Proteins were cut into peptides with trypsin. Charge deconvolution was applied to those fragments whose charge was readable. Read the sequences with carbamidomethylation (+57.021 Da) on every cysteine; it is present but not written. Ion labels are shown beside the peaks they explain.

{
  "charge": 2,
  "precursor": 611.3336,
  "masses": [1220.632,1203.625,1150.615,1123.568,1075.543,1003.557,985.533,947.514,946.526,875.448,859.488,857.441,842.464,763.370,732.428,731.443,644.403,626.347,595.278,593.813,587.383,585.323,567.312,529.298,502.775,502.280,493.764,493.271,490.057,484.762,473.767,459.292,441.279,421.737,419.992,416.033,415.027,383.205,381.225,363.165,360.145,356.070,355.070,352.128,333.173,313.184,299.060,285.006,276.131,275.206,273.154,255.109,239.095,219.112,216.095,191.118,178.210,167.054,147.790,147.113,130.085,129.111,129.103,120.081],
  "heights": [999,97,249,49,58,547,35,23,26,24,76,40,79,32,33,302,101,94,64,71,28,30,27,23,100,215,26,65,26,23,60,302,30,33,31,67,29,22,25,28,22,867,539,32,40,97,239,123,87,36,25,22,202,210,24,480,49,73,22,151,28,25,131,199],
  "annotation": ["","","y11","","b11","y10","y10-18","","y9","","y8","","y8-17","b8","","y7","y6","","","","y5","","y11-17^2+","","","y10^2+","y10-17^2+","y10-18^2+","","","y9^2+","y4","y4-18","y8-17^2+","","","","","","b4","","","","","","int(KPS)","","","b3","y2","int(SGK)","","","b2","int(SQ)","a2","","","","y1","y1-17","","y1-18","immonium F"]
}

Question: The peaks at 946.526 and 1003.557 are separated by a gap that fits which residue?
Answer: The observed gap, 57.031, agrees with the residue mass of glycine (G), 57.021.

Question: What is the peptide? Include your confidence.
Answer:
1) AFGSQSGKPSKK [99%]

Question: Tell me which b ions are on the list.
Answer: b2, b3, b4, b8 and b11.

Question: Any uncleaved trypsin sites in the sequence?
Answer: 1; cleavage was missed after K11.